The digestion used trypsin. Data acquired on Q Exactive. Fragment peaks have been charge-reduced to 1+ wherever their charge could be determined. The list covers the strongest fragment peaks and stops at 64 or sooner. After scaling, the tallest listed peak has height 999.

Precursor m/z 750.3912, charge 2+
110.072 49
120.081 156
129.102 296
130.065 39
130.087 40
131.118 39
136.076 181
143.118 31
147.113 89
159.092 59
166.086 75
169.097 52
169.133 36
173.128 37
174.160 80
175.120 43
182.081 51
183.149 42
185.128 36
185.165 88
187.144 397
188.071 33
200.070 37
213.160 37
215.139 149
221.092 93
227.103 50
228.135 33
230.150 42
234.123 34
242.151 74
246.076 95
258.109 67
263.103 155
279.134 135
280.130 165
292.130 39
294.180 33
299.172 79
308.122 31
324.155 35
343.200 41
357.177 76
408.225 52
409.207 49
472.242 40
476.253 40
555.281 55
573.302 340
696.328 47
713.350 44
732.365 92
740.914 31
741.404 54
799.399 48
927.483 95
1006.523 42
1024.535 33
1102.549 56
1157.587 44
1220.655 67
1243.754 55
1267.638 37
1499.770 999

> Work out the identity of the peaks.
166.086 is y1 +F, 280.130 is y2 +N, 476.253 is y4 +PV, 573.302 is y5 +P, 799.399 is y7 +PE, 1157.587 is y10 +ETK, 215.139 is b2 +TL, 343.200 is b3 +Q, 472.242 is b4 +E, 927.483 is b8, 1024.535 is b9 +P, 1220.655 is b11 +PV, 263.103 is y2-NH3, 1267.638 is y11-H2O, 555.281 is b5-H2O, 1006.523 is b9-H2O, 187.144 is a2, 1499.770 is precursor, 294.180 is PPV internal, 324.155 is PEP internal, 408.225 is PPVN internal, 120.081 is immonium F

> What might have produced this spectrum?
TLQETKPEPPVNF
Assignment confidence: 99%
Alternatives: n/a

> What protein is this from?
Protein-L-isoaspartate O-methyltransferase domain-containing protein 2 (Pcmtd2, Q8BHD8), residues 323 to 335.

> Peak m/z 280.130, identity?
Ion y2 is the peak at m/z 280.130: the last 2 residues (NF), charge 1+.

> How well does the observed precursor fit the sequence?
A theoretical m/z of 750.3907 puts the error at +0.7 ppm.